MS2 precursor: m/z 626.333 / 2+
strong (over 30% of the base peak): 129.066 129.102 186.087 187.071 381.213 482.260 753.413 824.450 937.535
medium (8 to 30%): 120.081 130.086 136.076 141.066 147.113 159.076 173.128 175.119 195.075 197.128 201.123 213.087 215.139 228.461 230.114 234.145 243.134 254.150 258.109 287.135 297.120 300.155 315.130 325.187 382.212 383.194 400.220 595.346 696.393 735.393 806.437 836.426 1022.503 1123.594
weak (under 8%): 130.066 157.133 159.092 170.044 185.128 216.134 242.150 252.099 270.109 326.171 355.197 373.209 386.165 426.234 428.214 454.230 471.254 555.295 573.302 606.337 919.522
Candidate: GAGELAGTLTFSK
Conf.: confident
Close rivals: none in contention
Chemical formula: C55H90N14O19
Calculated monoisotopic mass: 1250.6507 Da
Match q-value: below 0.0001
Protein match: Zinc finger protein 385A (ZNF385A, Q96PM9)
Position in protein: 305-317
Neutral mass: 1250.651 Da
Peak annotations: immonium F 120.081, b2 129.066, y1-H2O 129.102, y1-NH3 130.086, internal GT-H2O 141.066, y1 147.113, internal LA-CO 157.133, internal GT 159.076, internal LA 185.128, b3 186.087, internal GE 187.071, internal TL-H2O 197.128, internal TL 215.139, y2-H2O 216.134, internal AGT 230.114, y2 234.145, internal LAG 242.150, internal EL 243.134, internal AGE 258.109, a4 287.135, b4-H2O 297.120, internal GEL 300.155, b4 315.130, internal GTLT 373.209, y3 381.213, a5 400.220, b5 428.214, y4 482.260, y5 595.346, y6 696.393, y7 753.413, y8-H2O 806.437, y8 824.450, y9-H2O 919.522, y9 937.535, y11 1123.594

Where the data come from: Material from Homo sapiens was analysed. Experimental condition: strain: HEK-293T; material: nuclear extract; extract: mNeonGreen-Trap immunoprecipitation. Digestion enzyme: trypsin. Spectra were acquired by HCD fragmentation; the instrument was Orbitrap Exploris 480.